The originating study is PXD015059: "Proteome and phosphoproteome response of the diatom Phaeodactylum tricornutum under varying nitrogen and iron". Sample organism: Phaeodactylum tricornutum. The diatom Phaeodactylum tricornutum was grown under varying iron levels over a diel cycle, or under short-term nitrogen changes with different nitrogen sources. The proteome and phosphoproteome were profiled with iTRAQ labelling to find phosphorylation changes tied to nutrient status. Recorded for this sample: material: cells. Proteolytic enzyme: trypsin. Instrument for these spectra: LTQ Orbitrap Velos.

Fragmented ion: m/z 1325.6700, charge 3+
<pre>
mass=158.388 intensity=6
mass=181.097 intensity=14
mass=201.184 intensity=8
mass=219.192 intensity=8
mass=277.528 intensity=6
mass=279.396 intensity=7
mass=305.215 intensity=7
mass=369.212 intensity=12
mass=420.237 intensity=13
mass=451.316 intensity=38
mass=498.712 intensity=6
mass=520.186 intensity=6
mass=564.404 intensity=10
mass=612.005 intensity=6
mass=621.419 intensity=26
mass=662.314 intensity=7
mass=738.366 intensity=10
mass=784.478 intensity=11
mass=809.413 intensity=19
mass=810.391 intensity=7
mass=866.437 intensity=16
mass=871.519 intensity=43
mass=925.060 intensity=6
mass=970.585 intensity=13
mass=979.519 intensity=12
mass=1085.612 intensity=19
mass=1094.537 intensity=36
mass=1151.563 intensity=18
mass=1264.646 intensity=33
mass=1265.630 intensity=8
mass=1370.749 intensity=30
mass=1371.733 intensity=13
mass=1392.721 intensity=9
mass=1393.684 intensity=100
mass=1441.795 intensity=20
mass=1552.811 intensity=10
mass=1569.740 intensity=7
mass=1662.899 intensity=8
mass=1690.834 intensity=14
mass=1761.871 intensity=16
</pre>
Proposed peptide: [iTRAQ8plex]-DGNFAGLDGLEPTVAWENSQQAGDLDVSYGIK[iTRAQ8plex]
Certainty: 99%
PTMs: an iTRAQ 8-plex tag on the N-terminus and an iTRAQ 8-plex tag on K32; Precursor error: +2.2 ppm; Share of listed intensity explained: 79%; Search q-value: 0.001
Fragment assignments: 369.21 internal PTVA, 420.24 b1, 451.32 y1, 564.40 y2, 621.42 y3, 738.37 b4, 784.48 y4, 809.41 b5, 866.44 b6, 871.52 y5, 970.59 y6, 979.52 b7, 1085.61 y7, 1094.54 b8, 1151.56 b9, 1264.65 b10, 1370.75 y10, 1393.68 b11, 1441.80 y11, 1552.81 y12-NH3, 1690.83 b14, 1761.87 b15